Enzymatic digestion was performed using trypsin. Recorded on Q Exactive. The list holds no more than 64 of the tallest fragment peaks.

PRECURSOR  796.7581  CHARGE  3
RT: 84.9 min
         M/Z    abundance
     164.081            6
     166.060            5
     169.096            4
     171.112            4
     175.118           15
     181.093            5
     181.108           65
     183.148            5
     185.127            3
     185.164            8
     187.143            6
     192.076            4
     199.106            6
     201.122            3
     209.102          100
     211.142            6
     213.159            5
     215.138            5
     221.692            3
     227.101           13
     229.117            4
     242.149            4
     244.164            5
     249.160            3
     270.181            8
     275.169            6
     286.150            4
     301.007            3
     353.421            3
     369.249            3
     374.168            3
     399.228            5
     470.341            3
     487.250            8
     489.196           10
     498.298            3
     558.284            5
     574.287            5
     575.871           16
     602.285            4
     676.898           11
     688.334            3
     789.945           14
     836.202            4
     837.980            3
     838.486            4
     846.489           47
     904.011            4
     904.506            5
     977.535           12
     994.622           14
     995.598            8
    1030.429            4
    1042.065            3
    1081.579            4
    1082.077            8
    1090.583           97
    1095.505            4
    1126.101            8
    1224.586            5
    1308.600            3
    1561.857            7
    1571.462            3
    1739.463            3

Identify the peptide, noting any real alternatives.
HAPEFDLPESDRPILLAAIGAR
Match probability: 99%

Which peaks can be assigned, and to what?
175.118 (y1); 575.871 (y11^2+); 676.898 (y13^2+); 789.945 (y15^2+); 846.489 (y16^2+); 977.535 (y18^2+); 1042.065 (y19^2+); 1090.583 (y20^2+); 1126.101 (y21^2+); 209.102 (b2); 286.150 (y3-NH3); 1561.857 (y15-NH3); 837.980 (y16-NH3^2+); 1081.579 (y20-H2O^2+); 1082.077 (y20-NH3^2+); 181.108 (a2); 169.096 (AP internal); 171.112 (IG internal); 183.148 (LP-CO internal); 185.127 (LA internal); 199.106 (PE-CO internal); 201.122 (DL-CO internal); 211.142 (LP internal); 227.101 (PE internal); 229.117 (DL internal); 242.149 (AIG internal); 369.249 (LLAA internal); 374.168 (PEF internal); 489.196 (PEFD internal); 838.486 (y16-NH3^2+ M+1)

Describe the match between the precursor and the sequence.
Taking 796.7605 as the calculated m/z, the error equals -3.0 ppm.

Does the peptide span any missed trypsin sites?
Missed sites: 0.

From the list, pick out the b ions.
b2.